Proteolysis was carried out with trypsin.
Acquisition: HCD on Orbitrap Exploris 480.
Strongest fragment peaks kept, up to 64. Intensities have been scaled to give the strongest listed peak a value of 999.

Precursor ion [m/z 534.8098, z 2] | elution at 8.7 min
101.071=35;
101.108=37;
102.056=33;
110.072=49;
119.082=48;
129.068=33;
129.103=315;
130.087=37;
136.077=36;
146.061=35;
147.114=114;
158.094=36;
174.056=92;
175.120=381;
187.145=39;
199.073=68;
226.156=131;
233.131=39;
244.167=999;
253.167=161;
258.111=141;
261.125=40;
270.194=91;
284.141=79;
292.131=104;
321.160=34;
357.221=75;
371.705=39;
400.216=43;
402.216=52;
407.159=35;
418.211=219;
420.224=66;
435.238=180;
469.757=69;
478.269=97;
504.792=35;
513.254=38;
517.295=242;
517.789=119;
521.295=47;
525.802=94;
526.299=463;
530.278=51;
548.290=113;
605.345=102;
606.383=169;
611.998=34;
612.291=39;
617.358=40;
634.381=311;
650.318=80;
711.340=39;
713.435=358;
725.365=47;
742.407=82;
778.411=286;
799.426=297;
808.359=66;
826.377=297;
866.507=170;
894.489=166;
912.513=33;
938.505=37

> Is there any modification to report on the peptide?
None.

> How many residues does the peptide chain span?
The peptide is 9 residues long.

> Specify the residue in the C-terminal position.
Residue: arginine (R).

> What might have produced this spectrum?
LRGHGIPYR (high, 99%)

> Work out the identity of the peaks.
- y1, 175.12
- y3, 435.24
- y5, 605.35
- y6, 742.41
- y6(2+), 371.71
- y7, 799.43
- y7(2+), 400.22
- y8(2+), 478.27
- b2, 270.19
- b5, 521.30
- b6, 634.38
- b8, 894.49
- y1-17, 158.09
- y2-17, 321.16
- y3-17, 418.21
- y8-17, 938.51
- y8-17(2+), 469.76
- b2-17, 253.17
- b6-17, 617.36
- b7-18(2+), 357.22
- a6, 606.38
- a8, 866.51
- prec-18(2+), 525.80
- prec-17(2+), 526.30
- internal PY-28, 233.13
- internal PY, 261.13
- immonium H, 110.07
- immonium Y, 136.08